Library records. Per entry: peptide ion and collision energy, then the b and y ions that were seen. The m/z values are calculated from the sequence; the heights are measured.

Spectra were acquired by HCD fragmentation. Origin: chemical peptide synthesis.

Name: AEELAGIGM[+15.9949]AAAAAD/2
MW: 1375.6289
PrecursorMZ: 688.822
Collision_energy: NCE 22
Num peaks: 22
134.045 20 y1
201.087 21 b2
205.082 95 y2
276.119 32 y3
330.130 33 b3
347.156 18 y4
443.214 26 b4
514.251 44 b5
571.272 41 b6
636.266 6 y7
684.356 97 b7
693.287 100 y8
741.378 3 b8
806.371 8 y9
863.393 38 y10
888.413 8 b9
934.430 18 y11
959.450 9 b10
1030.487 30 b11
1047.514 6 y12
1101.525 39 b12
1172.562 37 b13

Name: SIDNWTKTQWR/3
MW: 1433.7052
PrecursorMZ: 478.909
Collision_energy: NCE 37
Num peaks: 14
175.119 29 y1
201.123 20 b2
316.150 3 b3
359.703 7 y5²⁺
361.198 20 y2
410.227 8 y6²⁺
489.257 24 y3
503.267 12 y7²⁺
560.288 8 y8²⁺
590.305 100 y4
617.802 14 y9²⁺
718.399 73 y5
819.447 96 y6
1005.526 17 y7

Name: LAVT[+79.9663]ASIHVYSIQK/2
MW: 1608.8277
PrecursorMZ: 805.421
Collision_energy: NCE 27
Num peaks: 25
147.113 26 y1
185.128 31 b2
275.171 33 y2
284.197 13 b3
388.255 6 y3
465.211 6 b4
475.287 46 y4
536.248 8 b5
573.319 15 y10²⁺
623.280 10 b6
638.351 53 y5
663.826 14 y11²⁺
713.361 24 y12²⁺
737.419 34 y6
748.879 23 y13²⁺
873.423 18 b8
874.478 92 y7
972.491 28 b9
987.562 38 y8
1074.594 100 y9
1135.555 22 b10
1145.631 48 y10
1326.645 6 y11
1335.671 14 b12
1463.729 12 b13

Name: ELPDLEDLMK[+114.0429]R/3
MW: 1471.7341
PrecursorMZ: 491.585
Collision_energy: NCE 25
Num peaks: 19
175.119 2 y1
243.134 8 b2
274.652 3 y3²⁺
331.194 4 y4²⁺
388.708 1 y5²⁺
417.257 9 y2
453.229 2 y6²⁺
455.214 4 b4
509.771 3 y7²⁺
548.297 13 y3
567.285 5 y8²⁺
568.298 1 b5
615.811 100 y9²⁺
661.381 4 y4
776.408 7 y5
812.367 1 b7
905.451 4 y6
1018.535 4 y7
1133.562 2 y8

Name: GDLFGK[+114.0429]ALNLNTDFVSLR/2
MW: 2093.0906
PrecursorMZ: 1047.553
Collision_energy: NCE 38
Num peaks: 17
175.119 40 y1
286.140 30 b3
288.203 9 y2
375.235 30 y3
474.303 16 y4
621.372 100 y5
732.367 6 b6
736.399 16 y6
837.446 16 y7
916.489 6 b8
951.489 47 y8
1064.573 38 y9
1178.616 79 y10
1291.700 74 y11
1362.738 91 y12
1604.875 10 y13
1661.897 20 y14

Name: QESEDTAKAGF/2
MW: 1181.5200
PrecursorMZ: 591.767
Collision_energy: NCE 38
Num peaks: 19
166.086 98 y1
223.108 64 y2
258.108 43 b2
294.145 13 y3
297.666 2 y6²⁺
345.140 10 b3
422.240 100 y4
445.199 4 b8²⁺
463.217 15 y9²⁺
474.183 2 b4
493.277 49 y5
509.228 7 b10²⁺
594.325 40 y6
709.352 33 y7
838.394 7 y8
889.390 3 b8
925.426 17 y9
1017.448 1 b10
1054.469 3 y10